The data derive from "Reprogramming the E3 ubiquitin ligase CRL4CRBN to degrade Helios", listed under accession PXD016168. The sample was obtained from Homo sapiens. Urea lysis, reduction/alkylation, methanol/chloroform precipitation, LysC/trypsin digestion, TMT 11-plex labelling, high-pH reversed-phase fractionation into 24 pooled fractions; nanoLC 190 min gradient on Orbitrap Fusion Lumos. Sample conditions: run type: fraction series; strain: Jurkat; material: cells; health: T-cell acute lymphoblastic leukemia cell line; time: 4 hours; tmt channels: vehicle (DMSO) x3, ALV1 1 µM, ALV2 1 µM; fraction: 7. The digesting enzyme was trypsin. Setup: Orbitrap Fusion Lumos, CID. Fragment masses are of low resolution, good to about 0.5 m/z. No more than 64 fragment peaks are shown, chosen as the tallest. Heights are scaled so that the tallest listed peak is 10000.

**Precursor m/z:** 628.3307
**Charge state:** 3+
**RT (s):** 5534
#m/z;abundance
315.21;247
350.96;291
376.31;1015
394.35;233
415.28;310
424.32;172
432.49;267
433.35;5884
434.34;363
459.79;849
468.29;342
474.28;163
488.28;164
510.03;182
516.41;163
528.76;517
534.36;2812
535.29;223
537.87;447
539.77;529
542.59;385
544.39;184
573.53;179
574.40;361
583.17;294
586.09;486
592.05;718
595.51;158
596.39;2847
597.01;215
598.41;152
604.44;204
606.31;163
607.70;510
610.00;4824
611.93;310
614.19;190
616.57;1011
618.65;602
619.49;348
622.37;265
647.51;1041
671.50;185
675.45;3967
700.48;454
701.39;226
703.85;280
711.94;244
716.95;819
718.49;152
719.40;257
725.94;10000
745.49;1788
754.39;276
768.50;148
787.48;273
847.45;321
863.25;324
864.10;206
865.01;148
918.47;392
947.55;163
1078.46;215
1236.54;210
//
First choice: (tmt)-DC(cam)LTQAC(cam)SALTGK(tmt), 99%
Formula: C72[13C]8H137N19[15N]2O26S2
Error: +0.5 ppm
Bond coverage: 9 of 12
Source protein: ADP-ribosylation factor-related protein 1 (ARFRP1, Q13795)
Protein positions: 162-174
Taxon: Homo sapiens
Precursor neutral mass: 1881.970 Da
Peak annotations:
376.31: y1
415.28: y2-18
433.35: y2
434.34: y2 iso1
459.79: b6^2
534.36: y3
535.29: y3 iso1
539.77: b7^2
610.00: b9-18^2
647.51: y4
675.45: b10^2
700.48: y5-18
716.95: b11-18^2
718.49: y5
719.40: b4
725.94: b11^2
745.49: b12-18^2
754.39: b12^2
787.48: y6-18
847.45: b5
918.47: b6
1078.46: b7
1236.54: b9